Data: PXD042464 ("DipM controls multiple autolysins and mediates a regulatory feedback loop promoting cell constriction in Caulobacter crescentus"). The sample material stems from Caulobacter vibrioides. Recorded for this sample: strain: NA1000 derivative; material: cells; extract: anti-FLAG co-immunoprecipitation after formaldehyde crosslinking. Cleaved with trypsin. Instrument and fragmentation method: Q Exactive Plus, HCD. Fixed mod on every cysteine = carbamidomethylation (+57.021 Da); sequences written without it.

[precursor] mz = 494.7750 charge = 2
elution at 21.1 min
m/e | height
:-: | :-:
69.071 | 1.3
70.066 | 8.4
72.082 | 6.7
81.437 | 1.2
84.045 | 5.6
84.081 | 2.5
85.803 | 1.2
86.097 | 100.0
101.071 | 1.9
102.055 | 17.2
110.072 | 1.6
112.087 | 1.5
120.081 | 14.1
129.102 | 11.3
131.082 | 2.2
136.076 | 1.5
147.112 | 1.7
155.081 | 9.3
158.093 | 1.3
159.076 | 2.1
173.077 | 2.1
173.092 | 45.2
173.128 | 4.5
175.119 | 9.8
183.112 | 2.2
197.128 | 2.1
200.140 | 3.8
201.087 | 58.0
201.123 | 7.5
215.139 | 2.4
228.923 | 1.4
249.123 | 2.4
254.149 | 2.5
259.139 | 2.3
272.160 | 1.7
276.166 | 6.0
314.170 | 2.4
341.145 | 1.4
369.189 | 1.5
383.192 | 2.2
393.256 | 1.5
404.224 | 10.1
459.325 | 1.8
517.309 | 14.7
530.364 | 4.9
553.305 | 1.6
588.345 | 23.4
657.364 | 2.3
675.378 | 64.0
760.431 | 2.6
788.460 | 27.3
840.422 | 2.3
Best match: AEISALQTR 99%
PTMs: none | Chemical formula: C41H73N13O15 | Share of listed intensity explained: 82% | Cleavages seen: 7 of 8 | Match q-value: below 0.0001 | Protein match: Intermediate filament-like cell shape determinant creS (creS, A0A0H3CD98) | Residues: 278-286 | Neutral mass: 987.535 Da
What each peak is:
84.05 immonium E-H2O
86.10 immonium L/I
101.07 immonium Q
102.06 immonium E
112.09 immonium R-NH3
131.08 SA-CO internal
158.09 y(1)-NH3
159.08 SA internal
173.09 a(2)
173.13 IS-CO internal
175.12 y(1)
183.11 IS-H2O internal
201.09 b(2)
201.12 IS internal
254.15 ISA-H2O internal
259.14 y(2)-NH3
272.16 ISA internal
276.17 y(2)
314.17 b(3)
383.19 b(4)-H2O
404.22 y(3)
517.31 y(4)
588.35 y(5)
657.36 y(6)-H2O
675.38 y(6)
788.46 y(7)
Likely interfering peptide: VRAPESAEIAALKK [z=3] - y(1) 147.11, y(4) 459.33, y(5) 530.36, b(5) 553.31, b(8) 840.42